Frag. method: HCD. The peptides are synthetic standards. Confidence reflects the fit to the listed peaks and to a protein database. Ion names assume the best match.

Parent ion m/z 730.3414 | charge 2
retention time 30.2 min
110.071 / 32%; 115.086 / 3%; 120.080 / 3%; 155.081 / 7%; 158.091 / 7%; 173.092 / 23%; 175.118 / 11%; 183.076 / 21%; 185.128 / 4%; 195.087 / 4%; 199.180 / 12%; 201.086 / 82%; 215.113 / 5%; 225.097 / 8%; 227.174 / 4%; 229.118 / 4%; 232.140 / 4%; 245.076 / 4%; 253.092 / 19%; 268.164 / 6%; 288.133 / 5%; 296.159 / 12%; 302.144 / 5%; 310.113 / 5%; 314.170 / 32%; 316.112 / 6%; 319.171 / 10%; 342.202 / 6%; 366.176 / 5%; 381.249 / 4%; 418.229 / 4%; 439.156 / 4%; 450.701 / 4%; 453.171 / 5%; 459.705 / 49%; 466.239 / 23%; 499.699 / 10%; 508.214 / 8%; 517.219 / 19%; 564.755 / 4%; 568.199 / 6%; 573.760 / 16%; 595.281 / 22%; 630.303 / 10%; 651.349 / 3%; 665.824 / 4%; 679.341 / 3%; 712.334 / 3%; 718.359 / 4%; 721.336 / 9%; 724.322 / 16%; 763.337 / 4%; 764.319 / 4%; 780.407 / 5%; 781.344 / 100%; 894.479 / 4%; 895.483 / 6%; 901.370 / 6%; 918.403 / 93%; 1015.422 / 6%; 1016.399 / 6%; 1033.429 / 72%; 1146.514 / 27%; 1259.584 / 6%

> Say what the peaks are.
ion	m/z
y7	781.34
y8	918.40
b2	201.09
y9	1033.43
y8²⁺	459.71
b3	314.17
imm H	110.07
y10	1146.51
y4	466.24
a2	173.09
y5	595.28
b2-H2O	183.08
internal DH	253.09
y9²⁺	517.22
y6	724.32
y10²⁺	573.76
internal LI-CO	199.18
b3-H2O	296.16
y1	175.12
y11²⁺	630.30
y3	319.17
p-H2O²⁺	721.34
y9-H2O²⁺	508.21
internal DH-CO	225.10
y1-NH3	158.09
internal GEE	316.11
y9-H2O	1015.42
y8-NH3	901.37
internal LID	342.20
y9-NH3	1016.40
internal HGEE	453.17
y3-NH3	302.14
internal IDH	366.18
y2-NH3	215.11
internal DHG	310.11
y8-H2O²⁺	450.70
y2	232.14
y12²⁺	665.82
y10-H2O²⁺	564.76
y7-H2O	763.34
y7-NH3	764.32
internal HG	195.09
internal DHGE	439.16
internal AL	185.13
internal ID	229.12
internal LI	227.17
imm F	120.08
b6	679.34

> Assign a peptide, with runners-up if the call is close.
EALIDHGEEFSGR [0.99]